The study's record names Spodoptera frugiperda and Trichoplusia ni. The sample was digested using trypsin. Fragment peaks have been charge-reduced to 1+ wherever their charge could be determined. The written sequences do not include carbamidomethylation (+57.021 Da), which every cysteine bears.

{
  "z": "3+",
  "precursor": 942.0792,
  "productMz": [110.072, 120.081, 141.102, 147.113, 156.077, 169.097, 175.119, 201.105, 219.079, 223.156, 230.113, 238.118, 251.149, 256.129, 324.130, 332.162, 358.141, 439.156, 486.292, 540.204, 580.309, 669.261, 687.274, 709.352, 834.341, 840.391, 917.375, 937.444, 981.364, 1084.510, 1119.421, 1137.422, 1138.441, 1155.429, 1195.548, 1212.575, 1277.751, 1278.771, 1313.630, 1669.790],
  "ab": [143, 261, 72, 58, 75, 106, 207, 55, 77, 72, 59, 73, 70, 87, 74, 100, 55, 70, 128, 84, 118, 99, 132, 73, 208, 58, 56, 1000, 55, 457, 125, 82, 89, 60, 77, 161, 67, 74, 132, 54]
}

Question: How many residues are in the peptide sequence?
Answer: The peptide is 24 residues long.

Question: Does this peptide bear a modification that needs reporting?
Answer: Yes; oxidation on M8.

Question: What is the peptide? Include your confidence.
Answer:
#1 DAHDTFFM(ox)SSPASTTQFPMEYLER (almost certain, 99%)

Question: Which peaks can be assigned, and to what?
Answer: {"937.444": "y7", "1084.510": "y8", "120.081": "imm(F)", "834.341": "b7", "175.119": "y1", "1212.575": "y9", "110.072": "imm(H)", "687.274": "b6", "1313.630": "y10", "580.309": "y4", "169.097": "internal PA", "669.261": "b6-18", "256.129": "internal SPA", "540.204": "b5", "1137.422": "b10-18", "1195.548": "y9-17", "324.130": "b3", "709.352": "y5", "238.118": "internal SPA-18", "141.102": "internal PA-28", "439.156": "b4", "1155.429": "b10", "230.113": "internal TQ", "840.391": "y6", "917.375": "b8-64", "358.141": "internal PME", "1669.790": "y14"}